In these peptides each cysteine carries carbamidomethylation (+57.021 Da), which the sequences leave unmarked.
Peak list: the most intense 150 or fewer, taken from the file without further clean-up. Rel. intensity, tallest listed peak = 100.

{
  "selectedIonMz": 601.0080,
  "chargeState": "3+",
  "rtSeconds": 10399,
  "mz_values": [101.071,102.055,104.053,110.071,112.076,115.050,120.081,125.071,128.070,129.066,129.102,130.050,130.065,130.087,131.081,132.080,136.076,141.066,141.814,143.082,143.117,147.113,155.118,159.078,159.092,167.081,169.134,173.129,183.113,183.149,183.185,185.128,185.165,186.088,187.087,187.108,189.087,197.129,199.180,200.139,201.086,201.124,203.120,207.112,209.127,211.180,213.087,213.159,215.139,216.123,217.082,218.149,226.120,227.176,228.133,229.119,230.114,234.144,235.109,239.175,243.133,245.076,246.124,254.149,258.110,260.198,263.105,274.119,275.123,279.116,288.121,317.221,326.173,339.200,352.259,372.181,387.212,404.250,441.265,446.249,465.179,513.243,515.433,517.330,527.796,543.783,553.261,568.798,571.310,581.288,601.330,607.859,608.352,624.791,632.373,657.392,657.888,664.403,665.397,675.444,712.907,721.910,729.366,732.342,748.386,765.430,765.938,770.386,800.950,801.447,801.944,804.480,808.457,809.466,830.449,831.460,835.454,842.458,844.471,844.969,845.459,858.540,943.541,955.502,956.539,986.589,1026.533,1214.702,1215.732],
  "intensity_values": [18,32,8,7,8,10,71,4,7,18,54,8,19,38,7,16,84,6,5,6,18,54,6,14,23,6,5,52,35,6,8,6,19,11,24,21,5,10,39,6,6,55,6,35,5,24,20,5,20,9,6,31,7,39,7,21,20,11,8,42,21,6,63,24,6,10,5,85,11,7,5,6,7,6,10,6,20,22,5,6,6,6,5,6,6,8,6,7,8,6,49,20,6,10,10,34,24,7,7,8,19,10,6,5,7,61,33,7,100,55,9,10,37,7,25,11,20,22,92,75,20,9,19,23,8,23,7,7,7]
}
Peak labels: [(101.07, "immonium Q"), (102.06, "immonium E"), (129.10, "y1-18"), (130.09, "y1-17"), (147.11, "y1"), (173.13, "a2"), (183.11, "b2-18"), (201.12, "b2"), (254.15, "b3-18"), (260.20, "y2"), (288.12, "internal-ASE"), (607.86, "y10^2"), (632.37, "y5"), (657.39, "y11^2"), (657.89, "y11^2 M+1"), (712.91, "y12-18^2"), (721.91, "y12^2"), (765.43, "y13^2"), (765.94, "y13^2 M+1"), (800.95, "y14^2"), (801.45, "y14^2 M+1"), (801.94, "y14^2 M+2"), (835.45, "y15-18^2"), (844.47, "y15^2"), (844.97, "y15^2 M+1"), (858.54, "y7"), (986.59, "y8"), (1214.70, "y10")]
Putative peptide: LSASEVEVQLIRESLK
Estimated confidence: very high, 99%
Runners-up: nothing close
Mods: none
Chemical formula: C78H137N21O27
Monoisotopic mass: 1799.9993 Da
Intensity explained: 40%
Backbone bonds with an ion: 11 of 15
Measured neutral mass: 1800.002 Da
Residues the ladder does not order: E7-V8, R12-S14

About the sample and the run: This one is from Homo sapiens. Experimental condition: material: colorectal tissue, microdissected cells (FFPE); clinical group: cancer. Cleaved with trypsin. MS/MS fragmentation: HCD.